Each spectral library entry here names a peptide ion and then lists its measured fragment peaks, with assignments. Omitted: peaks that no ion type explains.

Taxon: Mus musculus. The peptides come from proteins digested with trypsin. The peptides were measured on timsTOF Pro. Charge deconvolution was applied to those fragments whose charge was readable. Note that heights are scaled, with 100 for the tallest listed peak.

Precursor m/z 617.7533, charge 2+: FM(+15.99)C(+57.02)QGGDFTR
```text
  295.108(11) = b_2
  423.234(13) = y_3
  455.137(8) = b_3
  462.186(5) = y_8-NH3²⁺
  519.201(4) = b_4-CH4SO
  583.199(4) = b_4
  595.281(21) = y_5
  652.303(77) = y_6
  762.348(5) = y_7-H2O
  763.336(9) = y_7-NH3
  780.360(41) = y_7
  923.365(10) = y_8-NH3
  940.392(100) = y_8
  1070.393(4) = y_9-NH3
  1087.428(30) = y_9
  1234.498(44) = prec
```
Conf.: 0.99